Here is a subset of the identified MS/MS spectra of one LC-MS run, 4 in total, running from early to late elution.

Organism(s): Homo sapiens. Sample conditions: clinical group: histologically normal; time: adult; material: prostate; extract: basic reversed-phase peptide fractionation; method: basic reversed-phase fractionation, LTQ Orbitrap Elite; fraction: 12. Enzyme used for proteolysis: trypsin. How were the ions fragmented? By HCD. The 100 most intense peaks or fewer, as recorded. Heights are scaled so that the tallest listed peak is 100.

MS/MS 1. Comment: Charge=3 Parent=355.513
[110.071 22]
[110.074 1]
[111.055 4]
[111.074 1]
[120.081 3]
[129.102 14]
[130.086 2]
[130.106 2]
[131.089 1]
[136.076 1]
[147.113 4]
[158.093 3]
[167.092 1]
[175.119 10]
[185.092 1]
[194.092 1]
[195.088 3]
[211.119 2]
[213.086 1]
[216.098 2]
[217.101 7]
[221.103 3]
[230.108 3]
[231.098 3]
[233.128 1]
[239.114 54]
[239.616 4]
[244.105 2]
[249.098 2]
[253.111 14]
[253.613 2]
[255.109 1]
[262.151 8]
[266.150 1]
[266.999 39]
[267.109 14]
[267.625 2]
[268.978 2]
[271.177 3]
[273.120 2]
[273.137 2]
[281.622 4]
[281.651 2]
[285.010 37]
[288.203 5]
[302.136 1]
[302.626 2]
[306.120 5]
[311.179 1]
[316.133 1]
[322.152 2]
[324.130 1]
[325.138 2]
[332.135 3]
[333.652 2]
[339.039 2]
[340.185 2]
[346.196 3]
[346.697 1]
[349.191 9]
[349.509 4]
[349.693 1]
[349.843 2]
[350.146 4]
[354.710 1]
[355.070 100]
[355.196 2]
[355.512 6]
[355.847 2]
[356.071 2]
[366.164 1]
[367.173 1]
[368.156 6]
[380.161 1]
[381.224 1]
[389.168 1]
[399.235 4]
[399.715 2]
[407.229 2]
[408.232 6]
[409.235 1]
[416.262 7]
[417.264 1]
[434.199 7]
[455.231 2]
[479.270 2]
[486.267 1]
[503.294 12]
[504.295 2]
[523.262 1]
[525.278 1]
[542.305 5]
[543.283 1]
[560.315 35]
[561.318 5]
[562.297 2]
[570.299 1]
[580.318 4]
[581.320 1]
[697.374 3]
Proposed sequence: HQ(deam)THGSQLR (0.99)
Organism: Homo sapiens; Observed mass: 1063.517 Da; Stretches of unproven order: H1-Q2
Explained peaks:
a2 239.114
y5 560.315
imm H 110.071
b4²⁺ 253.111
b2 267.109
y4 503.294
y1 175.119
y6²⁺ 349.191
y3 416.262
parent³⁺ 355.512
b3 368.156
y5 isotope 561.318
y2 288.203
y5-H2O 542.305
y3-NH3 399.235
b5²⁺ 281.622
b3-H2O 350.146
parent-H2O³⁺ 349.509
y1-NH3 158.093
y2-NH3 271.177
y6 697.374
int(HG) 195.088
int(Q(deam)T) 231.098
b2-H2O 249.098
y7²⁺ 399.715
parent-H2O³⁺ isotope 349.843
y6-H2O²⁺ 340.185
b6²⁺ 325.138
b4²⁺ isotope 253.613
int(SQ) 216.098
y8-H2O²⁺ 455.231
int(GSQ) 273.120
parent³⁺ isotope 355.847
y4 isotope 504.295
b4-H2O²⁺ 244.105
imm H isotope 111.074
y6²⁺ isotope 349.693
y5-NH3 543.283
int(GSQ-H2O) 255.109
b7²⁺ 389.168
int(HG-CO) 167.092
y4-NH3 486.267
b7-H2O²⁺ 380.161
int(Q(deam)T-H2O) 213.086
y6³⁺ 233.128
y3 isotope 417.264
b6-H2O²⁺ 316.133

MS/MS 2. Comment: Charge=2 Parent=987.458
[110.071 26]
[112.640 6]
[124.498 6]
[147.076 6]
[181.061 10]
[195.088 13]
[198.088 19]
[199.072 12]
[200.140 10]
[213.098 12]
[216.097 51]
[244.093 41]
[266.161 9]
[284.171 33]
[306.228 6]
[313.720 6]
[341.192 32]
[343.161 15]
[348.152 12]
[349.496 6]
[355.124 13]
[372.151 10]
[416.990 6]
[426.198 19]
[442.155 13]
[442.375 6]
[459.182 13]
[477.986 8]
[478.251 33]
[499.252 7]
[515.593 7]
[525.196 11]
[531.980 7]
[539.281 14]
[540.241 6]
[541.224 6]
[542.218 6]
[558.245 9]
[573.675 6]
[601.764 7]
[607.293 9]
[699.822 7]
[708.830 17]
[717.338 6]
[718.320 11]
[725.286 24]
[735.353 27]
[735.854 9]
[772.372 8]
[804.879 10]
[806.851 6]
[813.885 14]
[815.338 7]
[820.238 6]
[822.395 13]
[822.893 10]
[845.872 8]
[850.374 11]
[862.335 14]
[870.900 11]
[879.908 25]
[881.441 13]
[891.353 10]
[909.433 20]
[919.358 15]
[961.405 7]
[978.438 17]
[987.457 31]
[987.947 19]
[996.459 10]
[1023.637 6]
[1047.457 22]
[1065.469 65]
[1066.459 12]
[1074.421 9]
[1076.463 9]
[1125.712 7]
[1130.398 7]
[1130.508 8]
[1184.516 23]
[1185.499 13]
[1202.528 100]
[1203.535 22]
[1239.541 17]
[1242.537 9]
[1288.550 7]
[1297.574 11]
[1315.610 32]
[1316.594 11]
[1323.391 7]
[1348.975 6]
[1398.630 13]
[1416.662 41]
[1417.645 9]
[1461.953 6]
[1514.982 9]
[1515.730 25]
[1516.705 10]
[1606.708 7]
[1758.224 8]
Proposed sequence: SQN(deam)QVTIHSQDQEHGHK (0.95); else SQNQ(deam)VTIHSQDQEHGHK (0.05)
Organism: Homo sapiens; Observed mass: 1972.901 Da; Stretches of unproven order: S1-Q2, H16-K17
Explained peaks, assuming the first:
y10 1202.528
y9 1065.469
b2 216.097
y12 1416.662
int(QN(deam)) 244.093
y4 478.251
y2 284.171
y11 1315.610
y3 341.192
parent²⁺ 987.457
y6 735.353
imm H 110.071
y15²⁺ 879.908
y13 1515.730
y10-H2O 1184.516
y10 isotope 1203.535
y9-H2O 1047.457
b8 909.433
b2-H2O 198.088
y8 978.438
b11 1239.541
y12²⁺ 708.830
int(N(deam)QV) 343.161
y14-NH3²⁺ 813.885
y14²⁺ 822.395
b4 459.182
y12-H2O 1398.630
a8 881.441
int(HG) 195.088
b4-NH3 442.155
y10-NH3 1185.499
b2-NH3 199.072
y7 850.374
y6-NH3 718.320
y15-H2O²⁺ 870.900
y14²⁺ isotope 822.893
b9 996.459
int(QN(deam)Q) 372.151
y2-H2O 266.161
y5 607.293
b5 558.245
b7 772.372
b15²⁺ 845.872
y10²⁺ 601.764
y8-NH3 961.405
y12-H2O²⁺ 699.822
b5-H2O 540.241
b5-NH3 541.224
y6-H2O 717.338

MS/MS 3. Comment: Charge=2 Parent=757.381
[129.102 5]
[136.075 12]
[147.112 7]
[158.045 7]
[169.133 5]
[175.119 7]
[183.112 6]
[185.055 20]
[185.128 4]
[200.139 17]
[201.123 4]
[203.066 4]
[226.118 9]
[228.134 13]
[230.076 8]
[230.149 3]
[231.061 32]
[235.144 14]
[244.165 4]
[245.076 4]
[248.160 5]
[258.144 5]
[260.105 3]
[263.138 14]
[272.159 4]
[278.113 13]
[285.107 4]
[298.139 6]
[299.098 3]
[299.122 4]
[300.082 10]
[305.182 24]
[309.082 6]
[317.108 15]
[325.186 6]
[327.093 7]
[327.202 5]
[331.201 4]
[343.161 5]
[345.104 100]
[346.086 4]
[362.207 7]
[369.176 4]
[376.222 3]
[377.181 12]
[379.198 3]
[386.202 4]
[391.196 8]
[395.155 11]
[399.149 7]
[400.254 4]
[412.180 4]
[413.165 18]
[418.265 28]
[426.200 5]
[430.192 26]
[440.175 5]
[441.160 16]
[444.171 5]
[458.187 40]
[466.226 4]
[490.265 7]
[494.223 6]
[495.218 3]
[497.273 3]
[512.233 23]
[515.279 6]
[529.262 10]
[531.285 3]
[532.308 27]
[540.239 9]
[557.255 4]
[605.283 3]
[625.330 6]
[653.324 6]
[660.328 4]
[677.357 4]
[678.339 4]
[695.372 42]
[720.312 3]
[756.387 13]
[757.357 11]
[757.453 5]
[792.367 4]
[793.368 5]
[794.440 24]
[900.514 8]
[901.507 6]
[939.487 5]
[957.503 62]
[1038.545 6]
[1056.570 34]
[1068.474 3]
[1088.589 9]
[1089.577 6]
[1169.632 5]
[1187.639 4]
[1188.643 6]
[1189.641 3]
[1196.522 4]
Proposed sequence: N(deam)DNLVYVYNLGTK (0.85); else NDN(deam)LVYVYNLGTK (0.10)
Organism: Homo sapiens; Observed mass: 1512.747 Da; Stretches of unproven order: N1-D2
Explained peaks, assuming the first:
b3 345.104
y8 957.503
y6 695.372
b4 458.187
y9 1056.570
b2 231.061
y4 418.265
y5 532.308
a4 430.192
y3 305.182
y7 794.440
int(NL-CO) 200.139
b4-NH3 441.160
a3 317.108
int(VY-CO) 235.144
int(VY) 263.138
int(NL) 228.134
int(YN) 278.113
int(VYN) 377.181
imm Y 136.075
a5 529.262
int(DN) 230.076
int(YNL) 391.196
y1 147.112
b3-H2O 327.093
int(NLVY) 490.265
int(VYV) 362.207
y5-NH3 515.279
y1-H2O 129.102
int(NLV) 327.202
int(DNL) 343.161
int(YVY) 426.200
b4-H2O 440.175
y2 248.160
y8-H2O 939.487
b5 557.255
a2 203.066
y4-H2O 400.254
y6-NH3 678.339
int(LGT) 272.159
int(NLGT) 386.202
y6-H2O 677.357
y2-H2O 230.149
int(LVY) 376.222
b6 720.312

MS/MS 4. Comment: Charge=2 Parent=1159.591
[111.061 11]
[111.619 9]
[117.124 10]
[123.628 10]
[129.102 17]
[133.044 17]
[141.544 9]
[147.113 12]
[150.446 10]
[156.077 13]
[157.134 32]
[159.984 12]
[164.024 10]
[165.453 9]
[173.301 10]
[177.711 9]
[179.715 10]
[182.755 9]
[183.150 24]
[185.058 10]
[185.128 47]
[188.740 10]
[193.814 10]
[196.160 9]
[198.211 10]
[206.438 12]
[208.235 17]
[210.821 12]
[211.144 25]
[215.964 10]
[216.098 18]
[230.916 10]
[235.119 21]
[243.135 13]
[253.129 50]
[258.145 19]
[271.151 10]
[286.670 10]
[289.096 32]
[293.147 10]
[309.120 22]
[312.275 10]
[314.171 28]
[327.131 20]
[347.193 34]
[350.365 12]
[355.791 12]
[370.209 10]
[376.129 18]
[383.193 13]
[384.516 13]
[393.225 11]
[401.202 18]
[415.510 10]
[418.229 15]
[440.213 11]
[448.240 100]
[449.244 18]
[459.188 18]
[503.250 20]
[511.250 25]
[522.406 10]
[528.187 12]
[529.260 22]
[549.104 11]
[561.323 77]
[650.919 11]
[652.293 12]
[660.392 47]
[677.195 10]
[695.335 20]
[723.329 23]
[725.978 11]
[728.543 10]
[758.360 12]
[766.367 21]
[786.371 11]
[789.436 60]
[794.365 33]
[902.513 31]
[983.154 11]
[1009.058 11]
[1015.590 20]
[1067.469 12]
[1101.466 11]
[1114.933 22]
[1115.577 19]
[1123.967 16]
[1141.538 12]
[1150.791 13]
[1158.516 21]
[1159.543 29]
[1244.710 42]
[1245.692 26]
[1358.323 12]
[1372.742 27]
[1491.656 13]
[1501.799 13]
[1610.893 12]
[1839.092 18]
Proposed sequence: ALESQC(cam)QQQTQLIEVLTAEK at M+1 (0.90)
Organism: Homo sapiens; Observed mass: 2317.167 Da (M+1 peak); Stretches of unproven order: A1-L2, C6-Q9, T10-Q11, A18-E19
Explained peaks:
y4 448.240
y5 561.323
y7 789.436
y6 660.392
b2 185.128
y11 1244.710
y3 347.193
a2 157.134
y8 902.513
b3 314.171
b5-H2O 511.250
b5 529.260
y9 1015.590
y2-H2O 258.145
b4 401.202
y4 isotope 449.244
int(SQC(cam)) 376.129
y1-H2O 129.102
imm C(cam) 133.044
b4-H2O 383.193
y1 147.113
y14-H2O 1610.893